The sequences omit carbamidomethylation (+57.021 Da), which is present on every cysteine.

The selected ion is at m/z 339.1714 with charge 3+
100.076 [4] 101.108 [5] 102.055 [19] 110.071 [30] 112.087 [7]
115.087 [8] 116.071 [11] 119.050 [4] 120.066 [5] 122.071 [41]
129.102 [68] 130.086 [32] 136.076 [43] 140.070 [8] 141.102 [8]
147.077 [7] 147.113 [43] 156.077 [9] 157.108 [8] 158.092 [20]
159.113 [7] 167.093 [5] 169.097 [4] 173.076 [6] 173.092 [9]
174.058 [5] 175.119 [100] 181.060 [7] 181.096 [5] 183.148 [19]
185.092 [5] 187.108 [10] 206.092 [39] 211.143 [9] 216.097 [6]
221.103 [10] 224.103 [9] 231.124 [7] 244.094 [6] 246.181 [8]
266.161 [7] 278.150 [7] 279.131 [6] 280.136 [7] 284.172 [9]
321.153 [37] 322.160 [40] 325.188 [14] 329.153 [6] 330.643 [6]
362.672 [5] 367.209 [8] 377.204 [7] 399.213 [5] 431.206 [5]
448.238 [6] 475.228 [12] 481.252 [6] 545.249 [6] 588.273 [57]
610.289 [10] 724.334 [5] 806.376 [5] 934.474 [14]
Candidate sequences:
* KVNENM(+15.99)HK [99%]
Mods: oxidation on M6 | Elemental formula: C41H70N14O14S | Monoisotopic mass: 1014.4917 Da | Matched intensity: 28% | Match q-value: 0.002 | Precursor neutral mass: 1014.492 Da
Annotated peaks: 147.113 (y1), 284.172 (y2), 431.206 (y3), 545.249 (y4), 129.102 (y1-H2O), 130.086 (y1-NH3), 266.161 (y2-H2O), 367.209 (y3-CH4SO), 481.252 (y4-CH4SO), 724.334 (y6-CH4SO), 211.143 (b2-NH3), 325.188 (b3-NH3), 101.108 (a1), 102.055 (imm. E), 110.071 (imm. H)

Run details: Proteolysis was carried out with trypsin. Acquisition instrument: Q Exactive. Fragment m/z values are singly charged equivalents where a charge could be assigned, and as recorded otherwise.